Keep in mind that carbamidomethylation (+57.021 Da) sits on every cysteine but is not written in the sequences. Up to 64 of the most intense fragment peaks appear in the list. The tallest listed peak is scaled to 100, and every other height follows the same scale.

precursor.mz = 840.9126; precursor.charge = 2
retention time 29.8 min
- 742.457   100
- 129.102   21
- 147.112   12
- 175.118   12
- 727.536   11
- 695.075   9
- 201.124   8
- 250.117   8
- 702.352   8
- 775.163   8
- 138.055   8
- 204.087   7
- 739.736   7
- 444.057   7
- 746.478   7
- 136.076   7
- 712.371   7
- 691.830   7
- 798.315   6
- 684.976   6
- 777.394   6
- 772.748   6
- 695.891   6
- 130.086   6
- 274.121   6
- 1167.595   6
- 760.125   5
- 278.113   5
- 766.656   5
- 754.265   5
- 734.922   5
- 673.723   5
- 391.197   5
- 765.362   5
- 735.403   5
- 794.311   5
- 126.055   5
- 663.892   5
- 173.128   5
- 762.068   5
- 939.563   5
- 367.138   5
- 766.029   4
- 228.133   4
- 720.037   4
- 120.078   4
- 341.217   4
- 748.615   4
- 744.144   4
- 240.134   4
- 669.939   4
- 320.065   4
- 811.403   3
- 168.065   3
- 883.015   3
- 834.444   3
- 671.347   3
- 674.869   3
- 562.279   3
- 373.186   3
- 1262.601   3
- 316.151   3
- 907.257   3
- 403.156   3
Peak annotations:
m/z 129.102: y1-H2O+
m/z 130.086: y1-NH3+
m/z 136.076: imm(Y)
m/z 147.112: y1+
m/z 250.117: a2+
m/z 278.113: b2+
m/z 373.186: b3-H2O+
m/z 391.197: b3+
m/z 702.352: y11++
Candidate sequences:
1. NYLHYQLHEQAHK (0.90)
Mods: none
Molecular formula: C76H109N23O21
Monoisotopic mass: 1679.8168 Da
Precursor mass error: -3.7 ppm
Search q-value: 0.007
Protein's organism: Schistosoma mansoni

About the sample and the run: The sample analysed here came from Schistosoma mansoni. Recorded for this sample: material: male head; time: adult, 45 days after mouse infection; sex: male. Digestion: trypsin.